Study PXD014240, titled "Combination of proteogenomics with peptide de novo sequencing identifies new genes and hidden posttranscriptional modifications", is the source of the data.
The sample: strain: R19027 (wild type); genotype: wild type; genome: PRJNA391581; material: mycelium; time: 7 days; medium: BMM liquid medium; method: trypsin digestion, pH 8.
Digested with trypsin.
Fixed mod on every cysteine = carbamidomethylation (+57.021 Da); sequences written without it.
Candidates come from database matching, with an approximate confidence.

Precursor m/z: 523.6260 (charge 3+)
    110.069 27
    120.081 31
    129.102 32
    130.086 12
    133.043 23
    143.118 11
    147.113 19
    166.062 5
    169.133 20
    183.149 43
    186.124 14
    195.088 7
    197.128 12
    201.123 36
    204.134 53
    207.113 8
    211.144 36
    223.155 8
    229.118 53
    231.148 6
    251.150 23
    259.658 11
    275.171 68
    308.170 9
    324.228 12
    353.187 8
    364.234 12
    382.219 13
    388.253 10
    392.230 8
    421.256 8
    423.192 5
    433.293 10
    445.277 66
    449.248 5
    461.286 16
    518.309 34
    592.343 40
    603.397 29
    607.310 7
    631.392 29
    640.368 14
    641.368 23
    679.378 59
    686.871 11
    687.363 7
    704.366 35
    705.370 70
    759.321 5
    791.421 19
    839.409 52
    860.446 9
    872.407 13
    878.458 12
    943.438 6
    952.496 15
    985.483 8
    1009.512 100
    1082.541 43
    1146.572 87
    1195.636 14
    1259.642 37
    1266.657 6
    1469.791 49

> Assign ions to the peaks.
110.069 → imm H
120.081 → imm F
129.102 → y1-H2O
130.086 → y1-NH3
133.043 → imm C(cam)
147.113 → y1
169.133 → a2
183.149 → PI-CO internal
186.124 → y2-H2O
195.088 → HG internal
197.128 → b2
204.134 → y2
211.144 → PI internal
223.155 → LH-CO internal
251.150 → LH internal
275.171 → y3
308.170 → LHG internal
324.228 → PIL internal
364.234 → ILH internal
388.253 → y4
421.256 → ILHG internal
445.277 → y5
461.286 → PILH internal
518.309 → PILHG internal
592.343 → y6
631.392 → PILHGL internal
679.378 → y7
686.871 → y13 2+
839.409 → y8
952.496 → y9
1009.512 → y10
1146.572 → y11
1469.791 → y14

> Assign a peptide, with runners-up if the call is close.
{"VPILHGLCSFGIAGK": "99%"}

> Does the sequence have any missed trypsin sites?
Missed cleavages: none.